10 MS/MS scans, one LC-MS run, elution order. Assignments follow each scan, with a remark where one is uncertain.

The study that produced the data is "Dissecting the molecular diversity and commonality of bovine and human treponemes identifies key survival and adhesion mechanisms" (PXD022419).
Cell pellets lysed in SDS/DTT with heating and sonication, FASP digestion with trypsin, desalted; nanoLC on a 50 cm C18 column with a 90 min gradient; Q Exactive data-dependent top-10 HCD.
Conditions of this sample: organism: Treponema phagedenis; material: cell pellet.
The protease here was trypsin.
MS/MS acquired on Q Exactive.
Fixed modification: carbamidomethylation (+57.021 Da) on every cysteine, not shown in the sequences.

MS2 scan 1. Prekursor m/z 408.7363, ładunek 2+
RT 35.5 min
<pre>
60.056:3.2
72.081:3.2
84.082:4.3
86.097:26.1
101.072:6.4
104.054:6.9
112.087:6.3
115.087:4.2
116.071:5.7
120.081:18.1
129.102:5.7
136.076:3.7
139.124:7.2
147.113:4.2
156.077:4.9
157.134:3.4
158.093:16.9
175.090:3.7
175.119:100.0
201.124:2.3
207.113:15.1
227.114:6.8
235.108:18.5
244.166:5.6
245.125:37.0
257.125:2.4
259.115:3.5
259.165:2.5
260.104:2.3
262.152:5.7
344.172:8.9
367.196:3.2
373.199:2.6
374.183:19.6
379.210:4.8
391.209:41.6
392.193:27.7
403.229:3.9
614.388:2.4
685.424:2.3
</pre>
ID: MAGILSPK
Certainty: very likely, 90%
PTMs: none | Elemental formula: C36H65N9O10S | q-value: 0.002
Identified fragments:
<pre>
60.056:3.2 n/a
72.081:3.2 n/a
84.082:4.3 imm(K-NH3)
86.097:26.1 imm(L/I)
101.072:6.4 n/a
104.054:6.9 imm(M)
112.087:6.3 n/a
115.087:4.2 n/a
116.071:5.7 n/a
120.081:18.1 n/a
129.102:5.7 y1-H2O+
136.076:3.7 n/a
139.124:7.2 n/a
147.113:4.2 y1+
156.077:4.9 n/a
157.134:3.4 n/a
158.093:16.9 n/a
175.090:3.7 a2+
175.119:100.0 n/a
201.124:2.3 n/a
207.113:15.1 n/a
227.114:6.8 n/a
235.108:18.5 n/a
244.166:5.6 y2+
245.125:37.0 n/a
257.125:2.4 n/a
259.115:3.5 n/a
259.165:2.5 n/a
260.104:2.3 b3+
262.152:5.7 n/a
344.172:8.9 n/a
367.196:3.2 n/a
373.199:2.6 n/a
374.183:19.6 n/a
379.210:4.8 n/a
391.209:41.6 n/a
392.193:27.7 n/a
403.229:3.9 n/a
614.388:2.4 y6+
685.424:2.3 y7+
</pre>

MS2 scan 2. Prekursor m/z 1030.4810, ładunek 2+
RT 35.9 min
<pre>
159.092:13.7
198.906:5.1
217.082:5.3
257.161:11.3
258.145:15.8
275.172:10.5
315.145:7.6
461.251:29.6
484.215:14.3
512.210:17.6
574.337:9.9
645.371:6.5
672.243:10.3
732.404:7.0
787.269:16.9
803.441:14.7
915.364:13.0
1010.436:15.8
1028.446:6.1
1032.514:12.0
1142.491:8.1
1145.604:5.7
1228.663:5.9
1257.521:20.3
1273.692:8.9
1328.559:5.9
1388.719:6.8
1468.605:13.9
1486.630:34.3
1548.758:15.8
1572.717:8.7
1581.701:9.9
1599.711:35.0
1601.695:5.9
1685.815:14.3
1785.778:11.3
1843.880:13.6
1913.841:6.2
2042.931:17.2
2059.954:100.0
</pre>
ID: SESAHCDKINDASALWQK
Certainty: near certain, 99%
PTMs: only the fixed ones | Elemental formula: C86H134N26O31S | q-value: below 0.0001
Identified fragments:
<pre>
159.092:13.7 imm(W)
198.906:5.1 n/a
217.082:5.3 b2+
257.161:11.3 y2-H2O+
258.145:15.8 y2-NH3+
275.172:10.5 y2+
315.145:7.6 internal WQ
461.251:29.6 y3+
484.215:14.3 a5+
512.210:17.6 b5+
574.337:9.9 y4+
645.371:6.5 y5+
672.243:10.3 b6+
732.404:7.0 y6+
787.269:16.9 b7+
803.441:14.7 y7+
915.364:13.0 b8+
1010.436:15.8 b9-H2O+
1028.446:6.1 b9+
1032.514:12.0 y9+
1142.491:8.1 b10+
1145.604:5.7 y10+
1228.663:5.9 n/a
1257.521:20.3 b11+
1273.692:8.9 y11+
1328.559:5.9 b12+
1388.719:6.8 y12+
1468.605:13.9 b14-H2O+
1486.630:34.3 b14+
1548.758:15.8 y13+
1572.717:8.7 n/a
1581.701:9.9 b15-H2O+
1599.711:35.0 b15+
1601.695:5.9 n/a
1685.815:14.3 y14+
1785.778:11.3 b16+
1843.880:13.6 y16+
1913.841:6.2 b17+
2042.931:17.2 n/a
2059.954:100.0 prec+
</pre>

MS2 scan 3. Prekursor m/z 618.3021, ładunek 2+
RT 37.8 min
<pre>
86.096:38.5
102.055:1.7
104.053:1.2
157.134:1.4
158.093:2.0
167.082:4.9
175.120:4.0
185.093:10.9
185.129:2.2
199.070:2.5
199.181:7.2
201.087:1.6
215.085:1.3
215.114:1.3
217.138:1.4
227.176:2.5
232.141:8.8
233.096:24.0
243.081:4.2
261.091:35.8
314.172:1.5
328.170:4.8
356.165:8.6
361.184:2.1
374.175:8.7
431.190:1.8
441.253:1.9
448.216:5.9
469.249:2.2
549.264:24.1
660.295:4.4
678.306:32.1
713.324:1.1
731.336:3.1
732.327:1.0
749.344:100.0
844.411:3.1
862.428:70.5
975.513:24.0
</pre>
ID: EMIIAETSEGR
Certainty: near certain, 99%
PTMs: none | Elemental formula: C50H86N14O20S | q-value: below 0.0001
Identified fragments:
<pre>
86.096:38.5 imm(L/I)
102.055:1.7 a1+
104.053:1.2 imm(M)
157.134:1.4 internal IA-CO
158.093:2.0 y1-NH3+
167.082:4.9 n/a
175.120:4.0 y1+
185.093:10.9 n/a
185.129:2.2 internal IA
199.070:2.5 n/a
199.181:7.2 internal II-CO
201.087:1.6 internal AE
215.085:1.3 n/a
215.114:1.3 y2-NH3+
217.138:1.4 n/a
227.176:2.5 internal II
232.141:8.8 y2+
233.096:24.0 a2+
243.081:4.2 b2-H2O+
261.091:35.8 b2+
314.172:1.5 internal IAE
328.170:4.8 n/a
356.165:8.6 b3-H2O+
361.184:2.1 y3+
374.175:8.7 b3+
431.190:1.8 y4-NH3+
441.253:1.9 n/a
448.216:5.9 y4+
469.249:2.2 b4-H2O+
549.264:24.1 y5+
660.295:4.4 y6-H2O+
678.306:32.1 y6+
713.324:1.1 n/a
731.336:3.1 y7-H2O+
732.327:1.0 n/a
749.344:100.0 y7+
844.411:3.1 y8-H2O+
862.428:70.5 y8+
975.513:24.0 y9+
</pre>

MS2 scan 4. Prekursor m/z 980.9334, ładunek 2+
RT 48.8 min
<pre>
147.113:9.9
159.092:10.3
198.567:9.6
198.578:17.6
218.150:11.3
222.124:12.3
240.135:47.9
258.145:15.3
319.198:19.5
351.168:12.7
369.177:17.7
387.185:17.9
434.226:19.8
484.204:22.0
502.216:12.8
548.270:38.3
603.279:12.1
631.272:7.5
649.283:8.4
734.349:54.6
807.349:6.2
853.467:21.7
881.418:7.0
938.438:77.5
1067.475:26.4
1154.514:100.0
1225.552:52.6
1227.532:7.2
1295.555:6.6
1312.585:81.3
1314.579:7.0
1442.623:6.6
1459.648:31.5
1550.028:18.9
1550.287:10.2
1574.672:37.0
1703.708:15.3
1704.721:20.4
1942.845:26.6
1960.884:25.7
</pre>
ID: EKEDFSASEGFWNDTAK
Certainty: near certain, 99%
PTMs: none | Elemental formula: C86H121N21O32 | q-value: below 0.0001
Identified fragments:
<pre>
147.113:9.9 y1+
159.092:10.3 imm(W)
198.567:9.6 n/a
198.578:17.6 n/a
218.150:11.3 y2+
222.124:12.3 n/a
240.135:47.9 b2-H2O+
258.145:15.3 b2+
319.198:19.5 y3+
351.168:12.7 n/a
369.177:17.7 b3-H2O+
387.185:17.9 b3+
434.226:19.8 y4+
484.204:22.0 b4-H2O+
502.216:12.8 b4+
548.270:38.3 y5+
603.279:12.1 n/a
631.272:7.5 b5-H2O+
649.283:8.4 b5+
734.349:54.6 y6+
807.349:6.2 b7+
853.467:21.7 n/a
881.418:7.0 y7+
938.438:77.5 y8+
1067.475:26.4 y9+
1154.514:100.0 y10+
1225.552:52.6 y11+
1227.532:7.2 n/a
1295.555:6.6 y12-NH3+
1312.585:81.3 y12+
1314.579:7.0 n/a
1442.623:6.6 y13-NH3+
1459.648:31.5 y13+
1550.028:18.9 n/a
1550.287:10.2 n/a
1574.672:37.0 y14+
1703.708:15.3 y15+
1704.721:20.4 y15+ isotope
1942.845:26.6 n/a
1960.884:25.7 n/a
</pre>

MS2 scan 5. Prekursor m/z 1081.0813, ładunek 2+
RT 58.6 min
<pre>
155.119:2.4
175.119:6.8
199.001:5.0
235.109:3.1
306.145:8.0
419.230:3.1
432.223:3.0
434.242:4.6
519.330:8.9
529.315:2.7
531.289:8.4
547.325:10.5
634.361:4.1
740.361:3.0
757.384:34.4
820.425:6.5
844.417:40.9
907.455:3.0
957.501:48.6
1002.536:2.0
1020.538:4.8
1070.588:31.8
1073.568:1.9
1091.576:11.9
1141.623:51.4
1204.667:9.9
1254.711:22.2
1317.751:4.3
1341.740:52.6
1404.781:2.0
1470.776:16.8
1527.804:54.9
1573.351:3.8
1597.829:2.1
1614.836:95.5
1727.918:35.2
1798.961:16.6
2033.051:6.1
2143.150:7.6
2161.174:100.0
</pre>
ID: KSFALSGESLAILSPEVQER
Certainty: near certain, 99%
PTMs: none | Elemental formula: C95H157N25O32 | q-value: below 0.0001
Identified fragments:
<pre>
155.119:2.4 n/a
175.119:6.8 y1+
199.001:5.0 n/a
235.109:3.1 internal SF
306.145:8.0 internal SFA
419.230:3.1 internal SFAL
432.223:3.0 y3+
434.242:4.6 b4+
519.330:8.9 a5+
529.315:2.7 b5-H2O+
531.289:8.4 y4+
547.325:10.5 b5+
634.361:4.1 b6+
740.361:3.0 y6-NH3+
757.384:34.4 y6+
820.425:6.5 b8+
844.417:40.9 y7+
907.455:3.0 b9+
957.501:48.6 y8+
1002.536:2.0 b10-H2O+
1020.538:4.8 b10+
1070.588:31.8 y9+
1073.568:1.9 b11-H2O+
1091.576:11.9 b11+
1141.623:51.4 y10+
1204.667:9.9 b12+
1254.711:22.2 y11+
1317.751:4.3 b13+
1341.740:52.6 y12+
1404.781:2.0 b14+
1470.776:16.8 y13+
1527.804:54.9 y14+
1573.351:3.8 n/a
1597.829:2.1 y15-NH3+
1614.836:95.5 y15+
1727.918:35.2 y16+
1798.961:16.6 y17+
2033.051:6.1 y19+
2143.150:7.6 n/a
2161.174:100.0 n/a
</pre>

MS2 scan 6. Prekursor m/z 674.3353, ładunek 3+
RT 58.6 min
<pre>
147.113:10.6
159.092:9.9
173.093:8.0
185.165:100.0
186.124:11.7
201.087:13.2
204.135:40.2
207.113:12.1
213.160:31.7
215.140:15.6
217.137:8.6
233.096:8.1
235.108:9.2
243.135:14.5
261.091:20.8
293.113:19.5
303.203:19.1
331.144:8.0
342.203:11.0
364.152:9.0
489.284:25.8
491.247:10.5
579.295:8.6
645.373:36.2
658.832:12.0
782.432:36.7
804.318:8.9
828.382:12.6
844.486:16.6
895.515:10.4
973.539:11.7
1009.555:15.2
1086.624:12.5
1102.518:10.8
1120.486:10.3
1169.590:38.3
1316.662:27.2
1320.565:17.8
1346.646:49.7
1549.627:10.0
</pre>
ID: VIEAYEFCNLHGVWVGK
Certainty: near certain, 99%
PTMs: only the fixed ones | Elemental formula: C94H137N23O25S | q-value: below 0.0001
Identified fragments:
<pre>
147.113:10.6 y1+
159.092:9.9 imm(W)
173.093:8.0 internal EA-CO
185.165:100.0 a2+
186.124:11.7 y2-H2O+
201.087:13.2 internal EA
204.135:40.2 y2+
207.113:12.1 internal AY-CO
213.160:31.7 b2+
215.140:15.6 internal IE-CO
217.137:8.6 n/a
233.096:8.1 n/a
235.108:9.2 internal AY
243.135:14.5 internal IE
261.091:20.8 n/a
293.113:19.5 internal YE
303.203:19.1 y3+
331.144:8.0 n/a
342.203:11.0 b3+
364.152:9.0 internal EAY
489.284:25.8 y4+
491.247:10.5 n/a
579.295:8.6 n/a
645.373:36.2 y6+
658.832:12.0 y11++
782.432:36.7 y7+
804.318:8.9 n/a
828.382:12.6 n/a
844.486:16.6 n/a
895.515:10.4 y8+
973.539:11.7 n/a
1009.555:15.2 y9+
1086.624:12.5 n/a
1102.518:10.8 n/a
1120.486:10.3 n/a
1169.590:38.3 y10+
1316.662:27.2 y11+
1320.565:17.8 n/a
1346.646:49.7 n/a
1549.627:10.0 n/a
</pre>

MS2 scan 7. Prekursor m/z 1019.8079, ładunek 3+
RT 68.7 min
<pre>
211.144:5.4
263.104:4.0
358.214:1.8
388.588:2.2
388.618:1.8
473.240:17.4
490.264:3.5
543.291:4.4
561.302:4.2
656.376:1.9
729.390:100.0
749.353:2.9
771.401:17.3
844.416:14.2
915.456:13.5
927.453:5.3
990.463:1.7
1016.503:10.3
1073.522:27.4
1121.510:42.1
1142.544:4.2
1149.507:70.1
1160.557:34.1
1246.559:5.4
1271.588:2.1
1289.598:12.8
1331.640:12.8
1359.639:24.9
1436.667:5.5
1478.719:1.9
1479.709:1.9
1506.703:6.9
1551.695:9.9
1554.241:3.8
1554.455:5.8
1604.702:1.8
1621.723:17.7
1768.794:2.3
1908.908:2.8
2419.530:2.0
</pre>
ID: RLSGELDSCMPLFDFESGTADPAATVDR
Certainty: near certain, 99%
PTMs: only the fixed ones | Elemental formula: C129H201N35O47S2 | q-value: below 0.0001
Identified fragments:
<pre>
211.144:5.4 internal PL
263.104:4.0 internal FD
358.214:1.8 internal PLF
388.588:2.2 n/a
388.618:1.8 n/a
473.240:17.4 y4-NH3+
490.264:3.5 y4+
543.291:4.4 b5+
561.302:4.2 y5+
656.376:1.9 b6+
729.390:100.0 y7+
749.353:2.9 internal PLFDFE
771.401:17.3 b7+
844.416:14.2 y8+
915.456:13.5 y9+
927.453:5.3 n/a
990.463:1.7 n/a
1016.503:10.3 y10+
1073.522:27.4 y11+
1121.510:42.1 a10+
1142.544:4.2 y12-H2O+
1149.507:70.1 b10+
1160.557:34.1 y12+
1246.559:5.4 b11+
1271.588:2.1 y13-H2O+
1289.598:12.8 y13+
1331.640:12.8 a12+
1359.639:24.9 b12+
1436.667:5.5 y14+
1478.719:1.9 a13+
1479.709:1.9 a13+ isotope
1506.703:6.9 b13+
1551.695:9.9 y15+
1554.241:3.8 n/a
1554.455:5.8 n/a
1604.702:1.8 b14-NH3+
1621.723:17.7 b14+
1768.794:2.3 b15+
1908.908:2.8 y18+
2419.530:2.0 n/a
</pre>

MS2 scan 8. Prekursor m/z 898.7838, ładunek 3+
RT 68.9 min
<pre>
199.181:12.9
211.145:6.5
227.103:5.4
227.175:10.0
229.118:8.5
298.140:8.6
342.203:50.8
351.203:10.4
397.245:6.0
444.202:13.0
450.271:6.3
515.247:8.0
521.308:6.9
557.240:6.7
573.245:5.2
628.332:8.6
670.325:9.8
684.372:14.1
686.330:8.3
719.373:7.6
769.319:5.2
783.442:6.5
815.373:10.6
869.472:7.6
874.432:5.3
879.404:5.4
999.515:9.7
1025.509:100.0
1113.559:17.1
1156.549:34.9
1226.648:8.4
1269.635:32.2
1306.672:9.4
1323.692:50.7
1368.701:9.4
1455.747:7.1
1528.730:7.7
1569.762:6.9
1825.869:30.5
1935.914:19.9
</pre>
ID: LDATNIIQPEACVLMPIELEHCK
Certainty: near certain, 99%
PTMs: only the fixed ones | Elemental formula: C116H192N30O37S3 | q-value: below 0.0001
Identified fragments:
<pre>
199.181:12.9 n/a
211.145:6.5 internal PI
227.103:5.4 internal PE
227.175:10.0 n/a
229.118:8.5 b2+
298.140:8.6 internal PEA
342.203:50.8 n/a
351.203:10.4 n/a
397.245:6.0 n/a
444.202:13.0 y3+
450.271:6.3 n/a
515.247:8.0 b5+
521.308:6.9 n/a
557.240:6.7 internal PEACV
573.245:5.2 y4+
628.332:8.6 b6+
670.325:9.8 internal PEACVL
684.372:14.1 n/a
686.330:8.3 y5+
719.373:7.6 internal PIELEH
769.319:5.2 n/a
783.442:6.5 n/a
815.373:10.6 y6+
869.472:7.6 b8+
874.432:5.3 n/a
879.404:5.4 n/a
999.515:9.7 n/a
1025.509:100.0 y8+
1113.559:17.1 n/a
1156.549:34.9 y9+
1226.648:8.4 n/a
1269.635:32.2 y10+
1306.672:9.4 n/a
1323.692:50.7 n/a
1368.701:9.4 y11+
1455.747:7.1 n/a
1528.730:7.7 y12+
1569.762:6.9 n/a
1825.869:30.5 y15+
1935.914:19.9 y16-H2O+
</pre>
Probably mixed in: ILDMPLNSEVYAVGFK (2+, m/z 898.47): b2+ 227.175, b3+ 342.203, y3+ 351.203, y4+ 450.271, y5+ 521.308, y6+ 684.372, y7+ 783.442, y9+ 999.515, y10+ 1113.559, y11+ 1226.648, y12+ 1323.692, y14+ 1569.762

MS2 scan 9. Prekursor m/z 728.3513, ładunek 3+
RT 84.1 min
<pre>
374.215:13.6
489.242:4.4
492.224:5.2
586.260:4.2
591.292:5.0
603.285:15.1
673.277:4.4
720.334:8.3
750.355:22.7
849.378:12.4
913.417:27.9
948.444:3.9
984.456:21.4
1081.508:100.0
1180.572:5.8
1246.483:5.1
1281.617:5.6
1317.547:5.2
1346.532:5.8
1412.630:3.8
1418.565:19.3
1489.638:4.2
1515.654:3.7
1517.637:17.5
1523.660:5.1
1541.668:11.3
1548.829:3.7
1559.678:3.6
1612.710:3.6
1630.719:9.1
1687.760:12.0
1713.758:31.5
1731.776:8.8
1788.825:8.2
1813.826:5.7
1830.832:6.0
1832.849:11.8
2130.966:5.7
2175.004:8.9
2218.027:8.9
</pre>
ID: IIDGPFATFSGEVEEVMADR
Certainty: very likely, 90%
PTMs: none | Elemental formula: C96H147N23O33S | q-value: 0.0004
Identified fragments:
<pre>
374.215:13.6 n/a
489.242:4.4 n/a
492.224:5.2 y4+
586.260:4.2 n/a
591.292:5.0 y5+
603.285:15.1 n/a
673.277:4.4 n/a
720.334:8.3 y6+
750.355:22.7 n/a
849.378:12.4 y7+
913.417:27.9 n/a
948.444:3.9 y8+
984.456:21.4 n/a
1081.508:100.0 n/a
1180.572:5.8 n/a
1246.483:5.1 n/a
1281.617:5.6 n/a
1317.547:5.2 n/a
1346.532:5.8 n/a
1412.630:3.8 n/a
1418.565:19.3 n/a
1489.638:4.2 n/a
1515.654:3.7 n/a
1517.637:17.5 n/a
1523.660:5.1 y14-NH3+
1541.668:11.3 n/a
1548.829:3.7 n/a
1559.678:3.6 n/a
1612.710:3.6 n/a
1630.719:9.1 n/a
1687.760:12.0 y15+
1713.758:31.5 n/a
1731.776:8.8 n/a
1788.825:8.2 n/a
1813.826:5.7 n/a
1830.832:6.0 n/a
1832.849:11.8 n/a
2130.966:5.7 n/a
2175.004:8.9 n/a
2218.027:8.9 n/a
</pre>

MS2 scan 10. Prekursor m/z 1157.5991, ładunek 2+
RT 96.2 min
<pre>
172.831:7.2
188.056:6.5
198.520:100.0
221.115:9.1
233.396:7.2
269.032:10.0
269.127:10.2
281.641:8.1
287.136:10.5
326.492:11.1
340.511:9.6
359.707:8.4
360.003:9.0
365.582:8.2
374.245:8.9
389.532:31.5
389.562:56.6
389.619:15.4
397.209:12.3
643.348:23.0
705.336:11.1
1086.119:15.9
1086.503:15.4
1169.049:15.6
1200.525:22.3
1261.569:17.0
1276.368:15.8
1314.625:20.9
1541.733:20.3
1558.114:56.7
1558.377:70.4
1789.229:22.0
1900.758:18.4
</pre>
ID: ANTFLLLDILNSFETSSAETK
Certainty: toss-up, 60%
Close rivals: something else (toss-up, 40%)
Identified fragments:
<pre>
172.831:7.2 n/a
188.056:6.5 n/a
198.520:100.0 n/a
221.115:9.1 n/a
233.396:7.2 n/a
269.032:10.0 n/a
269.127:10.2 b3-H2O+
281.641:8.1 n/a
287.136:10.5 b3+
326.492:11.1 n/a
340.511:9.6 n/a
359.707:8.4 n/a
360.003:9.0 n/a
365.582:8.2 n/a
374.245:8.9 n/a
389.532:31.5 n/a
389.562:56.6 n/a
389.619:15.4 n/a
397.209:12.3 n/a
643.348:23.0 b6-NH3+
705.336:11.1 y7-H2O+
1086.119:15.9 n/a
1086.503:15.4 y10+
1169.049:15.6 n/a
1200.525:22.3 y11+
1261.569:17.0 n/a
1276.368:15.8 n/a
1314.625:20.9 n/a
1541.733:20.3 y14+
1558.114:56.7 n/a
1558.377:70.4 n/a
1789.229:22.0 n/a
1900.758:18.4 n/a
</pre>